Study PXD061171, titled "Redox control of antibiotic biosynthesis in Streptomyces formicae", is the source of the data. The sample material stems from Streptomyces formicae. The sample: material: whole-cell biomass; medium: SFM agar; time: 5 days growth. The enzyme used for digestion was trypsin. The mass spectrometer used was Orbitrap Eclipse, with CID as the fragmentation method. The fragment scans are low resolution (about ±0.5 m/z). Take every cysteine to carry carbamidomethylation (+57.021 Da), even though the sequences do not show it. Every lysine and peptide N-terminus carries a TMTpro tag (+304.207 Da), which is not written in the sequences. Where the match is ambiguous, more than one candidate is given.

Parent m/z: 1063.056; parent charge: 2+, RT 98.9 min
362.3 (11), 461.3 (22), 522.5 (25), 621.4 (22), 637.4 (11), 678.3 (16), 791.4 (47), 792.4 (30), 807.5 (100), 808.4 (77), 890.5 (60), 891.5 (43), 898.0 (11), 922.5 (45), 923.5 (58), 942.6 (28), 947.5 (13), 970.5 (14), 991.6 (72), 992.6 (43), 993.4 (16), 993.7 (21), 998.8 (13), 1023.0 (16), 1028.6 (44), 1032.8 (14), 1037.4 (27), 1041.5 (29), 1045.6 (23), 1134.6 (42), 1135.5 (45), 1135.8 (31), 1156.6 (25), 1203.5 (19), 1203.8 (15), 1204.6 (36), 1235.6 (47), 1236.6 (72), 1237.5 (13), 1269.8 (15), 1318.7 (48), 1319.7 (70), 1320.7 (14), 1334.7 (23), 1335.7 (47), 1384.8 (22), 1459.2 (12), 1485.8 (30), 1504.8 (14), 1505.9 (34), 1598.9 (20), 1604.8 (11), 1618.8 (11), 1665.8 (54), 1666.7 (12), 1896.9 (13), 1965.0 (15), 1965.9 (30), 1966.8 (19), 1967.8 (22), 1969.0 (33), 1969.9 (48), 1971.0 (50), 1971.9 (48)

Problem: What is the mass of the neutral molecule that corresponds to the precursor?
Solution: 2124.097 Da, which is the difference m/z − 1.00728 multiplied by 2.

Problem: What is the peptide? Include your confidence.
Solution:
  GVCGLVTPDDWLFVSR	very high, 99%

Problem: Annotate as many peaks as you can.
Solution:
- 807.5: y6+
- 922.5: y7+
- 1037.4: y8+
- 1134.6: y9+
- 1235.6: y10+
- 1334.7: y11+
- 362.3: b1+
- 461.3: b2+
- 678.3: b4+
- 791.4: b5+
- 890.5: b6+
- 991.6: b7+
- 1318.7: b10+
- 621.4: b3+ or y5+
- 1504.8: y13+ or b11+
- 792.4: b5+ isotope
- 891.5: b6+ isotope
- 992.6: b7+ isotope